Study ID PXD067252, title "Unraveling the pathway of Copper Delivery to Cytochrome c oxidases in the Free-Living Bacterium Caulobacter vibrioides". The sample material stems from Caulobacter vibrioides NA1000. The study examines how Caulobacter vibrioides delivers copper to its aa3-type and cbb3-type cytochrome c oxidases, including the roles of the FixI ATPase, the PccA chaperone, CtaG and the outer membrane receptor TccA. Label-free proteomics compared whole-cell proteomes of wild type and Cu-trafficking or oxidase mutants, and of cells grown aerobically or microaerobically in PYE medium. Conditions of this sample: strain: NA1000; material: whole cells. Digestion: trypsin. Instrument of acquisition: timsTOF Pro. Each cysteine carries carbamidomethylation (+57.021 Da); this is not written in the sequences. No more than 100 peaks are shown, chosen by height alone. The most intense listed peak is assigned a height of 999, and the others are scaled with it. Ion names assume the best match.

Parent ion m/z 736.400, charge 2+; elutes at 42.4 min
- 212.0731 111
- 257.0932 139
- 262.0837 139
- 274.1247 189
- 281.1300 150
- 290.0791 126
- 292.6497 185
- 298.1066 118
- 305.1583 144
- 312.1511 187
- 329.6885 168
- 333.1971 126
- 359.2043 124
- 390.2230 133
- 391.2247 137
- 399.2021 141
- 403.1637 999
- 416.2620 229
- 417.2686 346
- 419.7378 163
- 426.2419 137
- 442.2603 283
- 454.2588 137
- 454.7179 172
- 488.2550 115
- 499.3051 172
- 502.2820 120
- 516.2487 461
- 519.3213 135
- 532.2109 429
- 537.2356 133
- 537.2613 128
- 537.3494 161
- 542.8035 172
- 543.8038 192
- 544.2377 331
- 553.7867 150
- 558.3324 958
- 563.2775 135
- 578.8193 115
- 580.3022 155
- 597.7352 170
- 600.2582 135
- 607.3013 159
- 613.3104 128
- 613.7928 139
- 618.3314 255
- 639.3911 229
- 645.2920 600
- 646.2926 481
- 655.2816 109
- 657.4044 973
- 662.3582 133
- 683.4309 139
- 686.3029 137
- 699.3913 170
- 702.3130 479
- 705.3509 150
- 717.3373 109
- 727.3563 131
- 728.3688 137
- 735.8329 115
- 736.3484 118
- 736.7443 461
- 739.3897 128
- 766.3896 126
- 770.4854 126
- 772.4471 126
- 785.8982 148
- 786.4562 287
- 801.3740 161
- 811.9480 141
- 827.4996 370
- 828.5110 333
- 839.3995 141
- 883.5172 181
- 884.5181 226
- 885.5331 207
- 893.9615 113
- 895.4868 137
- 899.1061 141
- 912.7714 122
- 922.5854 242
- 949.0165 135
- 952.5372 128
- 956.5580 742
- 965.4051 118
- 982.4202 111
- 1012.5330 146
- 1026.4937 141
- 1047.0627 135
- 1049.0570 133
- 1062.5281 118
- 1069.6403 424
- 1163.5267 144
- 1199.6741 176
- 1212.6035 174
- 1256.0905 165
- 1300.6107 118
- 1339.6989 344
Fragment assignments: b2 = 274.1247 | b3 = 403.1637 | y3 = 416.2620 | a4 = 488.2550 | b4 = 516.2487 | internal CELE = 532.2109 | y5 = 558.3324 | b5 = 645.2920 | b5 iso1 = 646.2926 | y6 = 657.4044 | b6 = 702.3130 | y7 = 770.4854 | y8 = 827.4996 | y9 = 956.5580 | y10 = 1069.6403
Match: ICELEGIVAAIQR
ID confidence: 0.99
Runners-up: nothing close
Formula: C63H110N18O20S
Intensity explained: 35%
Cleavages seen: 8 of 12
Protein: Methyl-accepting chemotaxis protein (CCNA_01727, A0A0H3C7A0)
Protein positions: 17-29
Species: Caulobacter vibrioides